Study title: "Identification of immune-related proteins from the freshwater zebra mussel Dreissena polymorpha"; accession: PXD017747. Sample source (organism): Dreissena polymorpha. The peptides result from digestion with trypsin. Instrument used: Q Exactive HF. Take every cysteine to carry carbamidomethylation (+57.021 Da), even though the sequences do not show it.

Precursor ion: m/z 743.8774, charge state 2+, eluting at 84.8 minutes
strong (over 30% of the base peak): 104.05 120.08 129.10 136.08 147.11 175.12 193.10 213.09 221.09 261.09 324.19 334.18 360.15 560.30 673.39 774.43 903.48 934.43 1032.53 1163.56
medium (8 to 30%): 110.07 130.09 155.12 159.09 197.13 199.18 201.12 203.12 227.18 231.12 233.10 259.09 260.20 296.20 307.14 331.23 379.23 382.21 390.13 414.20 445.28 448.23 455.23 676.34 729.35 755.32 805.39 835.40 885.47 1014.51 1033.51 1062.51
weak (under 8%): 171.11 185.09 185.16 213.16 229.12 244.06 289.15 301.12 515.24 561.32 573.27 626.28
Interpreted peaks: 147.11 = y1+ | 260.20 = y2+ | 331.23 = y3+ | 445.28 = y4+ | 560.30 = y5+ | 673.39 = y6+ | 774.43 = y7+ | 903.48 = y8+ | 1032.53 = y9+ | 1163.56 = y10+ | 324.19 = b3+ | 455.23 = b4+ | 129.10 = y1-H2O+ | 130.09 = y1-NH3+ | 885.47 = y8-H2O+ | 1014.51 = y9-H2O+ | 197.13 = a2+ | 296.20 = a3+ | 185.16 = int IV-CO | 201.12 = int LD-CO | 203.12 = int VM-CO | 213.16 = int IV | 229.12 = int LD | 231.12 = int VM | 233.10 = int ME-CO | 259.09 = int EE | 261.09 = int ME | 301.12 = int DNA | 390.13 = int MEE | 414.20 = int LDNA | 104.05 = Imm-M
Sequences that fit:
- [Gln->pyro-Glu]-QIVMEETLDNAIK (0.99)
Modified residues: cyclisation to pyroglutamate on the N-terminus
Elemental formula: C64H107N15O23S
Precursor mass error: +1.2 ppm
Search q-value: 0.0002
Organism: Dreissena polymorpha
Observed mass: 1485.740 Da
Order not fixed by the main ion series: Q1-V3